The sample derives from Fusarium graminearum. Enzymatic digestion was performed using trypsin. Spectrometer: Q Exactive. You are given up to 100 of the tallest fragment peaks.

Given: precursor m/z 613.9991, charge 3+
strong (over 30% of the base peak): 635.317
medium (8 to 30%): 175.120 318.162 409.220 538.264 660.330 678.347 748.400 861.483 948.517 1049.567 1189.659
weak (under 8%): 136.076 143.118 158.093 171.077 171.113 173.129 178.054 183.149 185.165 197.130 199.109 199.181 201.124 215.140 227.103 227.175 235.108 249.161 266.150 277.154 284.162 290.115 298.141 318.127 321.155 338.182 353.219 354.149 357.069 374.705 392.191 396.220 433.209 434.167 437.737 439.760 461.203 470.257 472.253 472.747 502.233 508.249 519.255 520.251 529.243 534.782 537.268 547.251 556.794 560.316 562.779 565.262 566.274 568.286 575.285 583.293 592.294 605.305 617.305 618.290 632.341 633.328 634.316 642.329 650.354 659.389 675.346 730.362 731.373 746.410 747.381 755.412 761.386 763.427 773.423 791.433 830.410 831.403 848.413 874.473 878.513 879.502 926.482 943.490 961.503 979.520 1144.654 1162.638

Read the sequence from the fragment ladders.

The 3+ precursor at m/z 613.9991 corresponds to a neutral mass of 1838.975 Da.

Here is the y series, read from the C-terminus and starting from water plus a proton (19.018):
y1 175.120: +156.102 = R
y2 338.182: +163.062 = Y
y3 409.220: +71.038 = A
y4 538.264: +129.044 = E
y5 635.317: +97.053 = P
y6 748.400: +113.083 = L/I
y7 861.483: +113.083 = L/I
y8 948.517: +87.034 = S
y9 1049.567: +101.050 = T
From the last y ion to the intact peptide (MH+): 790.42 = a stretch of undetermined residues

In the b series, reading runs from the N-terminus and begins at a proton (1.007):
b2 171.113: +170.106 = a gap, perhaps A + V, or G + L/I
b 565.262: +394.149 = a stretch of undetermined residues
b 678.347: +113.085 = L/I
b 791.433: +113.086 = L/I
b 979.520: +188.087 = a gap, perhaps S + T

That gives [170.106][394.149]LLTSLLPEAYR; these steps do not settle the rest. L stands for leucine or isoleucine, which have the same mass.

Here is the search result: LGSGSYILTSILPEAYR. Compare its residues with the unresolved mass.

170.106 Da is LG, whose residues add up to 170.106.
394.149 Da is SGSY, whose residues add up to 394.149.
The whole peptide comes to 1838.978 Da, against 1838.975 measured.

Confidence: near certain
Identified fragments: {"136.076": "imm. Y", "143.118": "a2", "158.093": "y1-NH3", "171.113": "b2", "173.129": "SI-CO internal", "175.120": "y1", "197.130": "LT-H2O internal", "199.109": "PE-CO internal", "199.181": "IL-CO internal", "201.124": "SI internal", "215.140": "LT internal", "227.103": "PE internal", "227.175": "IL internal", "235.108": "AY internal", "249.161": "YI-CO internal", "277.154": "YI internal", "298.141": "PEA internal", "318.162": "y5++", "321.155": "y2-NH3", "338.182": "y2", "374.705": "y6++", "392.191": "y3-NH3", "409.220": "y3", "461.203": "PEAY internal", "520.251": "y4-H2O", "537.268": "a6", "538.264": "y4", "547.251": "b6-H2O", "565.262": "b6", "617.305": "y5-H2O", "618.290": "y5-NH3", "635.317": "y5", "650.354": "a7", "660.330": "b7-H2O", "678.347": "b7", "731.373": "y6-NH3", "748.400": "y6", "773.423": "b8-H2O", "791.433": "b8", "861.483": "y7", "874.473": "b9-H2O", "948.517": "y8", "961.503": "b10-H2O", "979.520": "b10", "1049.567": "y9"}